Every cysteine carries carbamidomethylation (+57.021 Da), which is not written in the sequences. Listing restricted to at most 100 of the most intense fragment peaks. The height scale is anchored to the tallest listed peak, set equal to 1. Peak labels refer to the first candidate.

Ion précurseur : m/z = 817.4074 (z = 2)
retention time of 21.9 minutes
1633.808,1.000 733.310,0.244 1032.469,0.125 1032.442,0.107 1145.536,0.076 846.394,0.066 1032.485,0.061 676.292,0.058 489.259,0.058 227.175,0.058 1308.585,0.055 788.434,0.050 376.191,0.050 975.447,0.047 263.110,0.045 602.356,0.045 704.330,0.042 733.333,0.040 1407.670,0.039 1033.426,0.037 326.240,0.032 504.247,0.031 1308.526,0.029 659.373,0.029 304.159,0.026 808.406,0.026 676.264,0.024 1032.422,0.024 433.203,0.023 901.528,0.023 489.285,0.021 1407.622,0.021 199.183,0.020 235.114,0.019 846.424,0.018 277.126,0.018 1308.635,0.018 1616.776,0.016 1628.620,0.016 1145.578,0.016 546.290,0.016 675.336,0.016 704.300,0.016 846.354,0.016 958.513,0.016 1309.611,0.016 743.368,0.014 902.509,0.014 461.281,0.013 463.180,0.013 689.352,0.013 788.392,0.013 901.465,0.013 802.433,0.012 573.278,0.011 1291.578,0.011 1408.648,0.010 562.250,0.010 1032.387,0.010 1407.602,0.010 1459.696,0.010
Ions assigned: 304.159 (y2 +ER); 433.203 (y3 +E); 504.247 (y4 +A); 676.292 (y6 +GD); 733.310 (y7 +G); 846.394 (y8 +I); 975.447 (y9 +E); 1032.469 (y10 +G); 1145.536 (y11 +I); 573.278 (y11^2); 1308.585 (y12 +M[Dioxidation]); 1407.622 (y13 +V); 704.330 (y13^2); 227.175 (b2 +LI); 326.240 (b3 +V); 489.285 (b4 +M[Dioxidation]); 602.356 (b5 +I); 659.373 (b6 +G); 788.434 (b7 +E); 901.528 (b8 +I); 958.513 (b9 +G); 1459.696 (b14); 1291.578 (y12-NH3); 199.183 (a2); 461.281 (a4); 808.406 (precursor-H2O^2); 1633.808 (precursor); 376.191 (internal IVM[Dioxidation]); 463.180 (internal M[Dioxidation]IGE); 1408.648 (y13+i)
Proposed peptides:
  LIVM[Dioxidation]IGEIGGDAEER | 90%
Molecular formula: C68H116N18O26S | Explained intensity: 74% | Precursor neutral mass: 1632.800 Da | Order taken from the database: G10-D11

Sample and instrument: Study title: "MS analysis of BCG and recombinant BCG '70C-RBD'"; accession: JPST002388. Experimental condition: organism: Mycobacterium bovis BCG; medium: Sauton medium; extract: SDS-PAGE gel band, in-gel trypsin digest. Digestion: trypsin. Source instrument: TripleTOF 5600.